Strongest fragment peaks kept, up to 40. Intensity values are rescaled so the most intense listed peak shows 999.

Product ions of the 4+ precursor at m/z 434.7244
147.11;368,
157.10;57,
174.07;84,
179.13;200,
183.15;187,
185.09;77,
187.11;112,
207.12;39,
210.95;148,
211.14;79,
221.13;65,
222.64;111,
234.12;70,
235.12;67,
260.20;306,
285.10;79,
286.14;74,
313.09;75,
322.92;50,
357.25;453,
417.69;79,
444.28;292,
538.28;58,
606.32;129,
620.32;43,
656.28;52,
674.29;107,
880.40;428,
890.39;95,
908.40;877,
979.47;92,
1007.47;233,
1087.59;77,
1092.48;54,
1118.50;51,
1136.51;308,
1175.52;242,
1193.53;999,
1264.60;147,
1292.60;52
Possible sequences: {"[+57.0215]-TNHYTPHVEGVSPLK": "weak, 55%", "TNH[+57.0215]YTPHVEGVSPLK": "very weak, 15%"}
The site of the modification is ambiguous.
Neutral mass: 1734.868 Da
Peaks accounted for under the best match: {"y1": 147.11, "int(GV)": 157.10, "y3^2": 179.13, "int(PL-28)": 183.15, "int(SP)": 185.09, "int(VS)": 187.11, "int(PL)": 211.14, "y4^2": 222.64, "y2": 260.20, "int(VEG)": 286.14, "y3": 357.25, "y4": 444.28, "b5-18": 656.28, "b5": 674.29, "a7": 880.40, "b7-18": 890.39, "b7": 908.40, "a8": 979.47, "b8": 1007.47, "b9-18": 1118.50, "b9": 1136.51, "b10-18": 1175.52, "b10": 1193.53, "a11": 1264.60, "b11": 1292.60}

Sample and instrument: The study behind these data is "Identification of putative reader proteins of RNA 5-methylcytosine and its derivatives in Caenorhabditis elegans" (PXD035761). Biological source: Caenorhabditis elegans. RNA pulldown study to find proteins that read 5-methylcytosine (m5C) and its oxidised derivatives (hm5C, hm5Cm, f5C) in C. elegans. Biotinylated RNA baits carrying modified cytosines in single-strand, double-strand and loop contexts were incubated with whole-worm lysates from gravid adults, with beads-only and unmodified-C baits as controls, in biological triplicate. The sample: material: whole worm lysate, RNA bait pulldown; time: gravid adult; medium: NGM plates with E. coli HB101. The digesting enzyme was trypsin. MS/MS acquired on Q Exactive. Fragment peaks have been charge-reduced to 1+ wherever their charge could be determined.